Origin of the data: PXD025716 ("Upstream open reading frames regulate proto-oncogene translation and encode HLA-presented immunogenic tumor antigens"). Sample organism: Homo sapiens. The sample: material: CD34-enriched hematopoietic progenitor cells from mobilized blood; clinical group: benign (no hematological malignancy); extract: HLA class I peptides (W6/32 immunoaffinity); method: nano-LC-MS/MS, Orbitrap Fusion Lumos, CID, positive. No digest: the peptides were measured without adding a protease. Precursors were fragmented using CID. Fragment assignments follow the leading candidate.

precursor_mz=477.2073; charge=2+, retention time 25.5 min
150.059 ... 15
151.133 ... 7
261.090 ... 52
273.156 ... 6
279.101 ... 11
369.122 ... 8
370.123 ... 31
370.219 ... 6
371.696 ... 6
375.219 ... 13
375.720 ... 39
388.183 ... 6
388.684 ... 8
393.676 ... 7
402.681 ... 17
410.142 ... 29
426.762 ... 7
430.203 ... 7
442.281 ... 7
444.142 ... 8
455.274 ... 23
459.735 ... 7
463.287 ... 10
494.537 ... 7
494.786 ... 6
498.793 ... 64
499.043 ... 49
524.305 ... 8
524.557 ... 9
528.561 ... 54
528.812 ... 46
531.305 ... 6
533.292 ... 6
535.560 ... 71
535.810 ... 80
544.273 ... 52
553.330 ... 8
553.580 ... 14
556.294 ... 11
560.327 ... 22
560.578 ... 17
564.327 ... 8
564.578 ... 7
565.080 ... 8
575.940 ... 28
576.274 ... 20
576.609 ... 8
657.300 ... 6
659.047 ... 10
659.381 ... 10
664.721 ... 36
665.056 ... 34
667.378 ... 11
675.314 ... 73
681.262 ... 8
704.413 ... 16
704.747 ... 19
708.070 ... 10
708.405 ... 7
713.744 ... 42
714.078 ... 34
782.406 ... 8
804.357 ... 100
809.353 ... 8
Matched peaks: y1 at 150.059; y2 at 279.101; y3 at 410.142; y6 at 681.262; y7 at 809.353; b3 at 273.156; b4 at 388.183; b6 at 544.273; b7 at 675.314; b8 at 804.357; b8++ at 402.681; y2-H2O at 261.090; b7-H2O at 657.300; b8-H2O++ at 393.676
Likeliest peptide: SGKDGVMEM, probability 99%
Modified residues: none | Error: +0.7 ppm | Share of listed intensity explained: 29% | Bond coverage: 6 of 8 | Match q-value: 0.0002 | Protein: Solute carrier family 2, facilitated glucose transporter member 3 (SLC2A3, P11169) | Protein's organism: Homo sapiens | Residues whose order the peaks leave open: S1-G2, G5-V6